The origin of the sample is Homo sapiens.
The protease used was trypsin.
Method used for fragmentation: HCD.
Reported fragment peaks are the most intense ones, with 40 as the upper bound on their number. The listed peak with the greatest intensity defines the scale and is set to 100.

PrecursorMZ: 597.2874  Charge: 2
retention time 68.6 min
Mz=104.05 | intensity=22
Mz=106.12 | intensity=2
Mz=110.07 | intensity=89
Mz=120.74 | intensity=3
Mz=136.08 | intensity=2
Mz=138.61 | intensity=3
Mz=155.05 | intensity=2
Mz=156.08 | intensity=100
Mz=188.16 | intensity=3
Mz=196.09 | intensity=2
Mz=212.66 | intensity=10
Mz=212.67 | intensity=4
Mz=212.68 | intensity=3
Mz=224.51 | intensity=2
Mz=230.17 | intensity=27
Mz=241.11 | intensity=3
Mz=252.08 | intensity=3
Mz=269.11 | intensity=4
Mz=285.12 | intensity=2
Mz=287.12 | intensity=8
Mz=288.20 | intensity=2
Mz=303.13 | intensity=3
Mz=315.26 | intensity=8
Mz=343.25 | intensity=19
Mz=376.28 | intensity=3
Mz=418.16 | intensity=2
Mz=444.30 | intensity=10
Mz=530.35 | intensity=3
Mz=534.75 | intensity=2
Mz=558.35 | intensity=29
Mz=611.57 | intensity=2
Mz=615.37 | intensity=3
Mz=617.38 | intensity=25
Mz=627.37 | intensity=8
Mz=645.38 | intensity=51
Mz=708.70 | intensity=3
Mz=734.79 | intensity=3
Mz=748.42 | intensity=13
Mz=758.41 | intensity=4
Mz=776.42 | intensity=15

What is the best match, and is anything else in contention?
[TMT6plex]-LTNSMMMH - secure

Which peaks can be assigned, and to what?
156.08 [y1]; 110.07 [Imm-H]; 645.38 [b4]; 558.35 [b3]; 230.17 [intact tag]; 617.38 [a4]; 104.05 [Imm-M]; 343.25 [b1]; 776.42 [b5]; 748.42 [a5]; 444.30 [b2]; 315.26 [a1]; 287.12 [y2]; 627.37 [b4-18]; 758.41 [b5-18]; 269.11 [y2-18]; 530.35 [a3]; 303.13 [internal-TNS]; 418.16 [y3]; 285.12 [internal-TNS-18]

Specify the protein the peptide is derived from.
Small ribosomal subunit protein uS7 (RPS5, P46782), residues 72 to 79.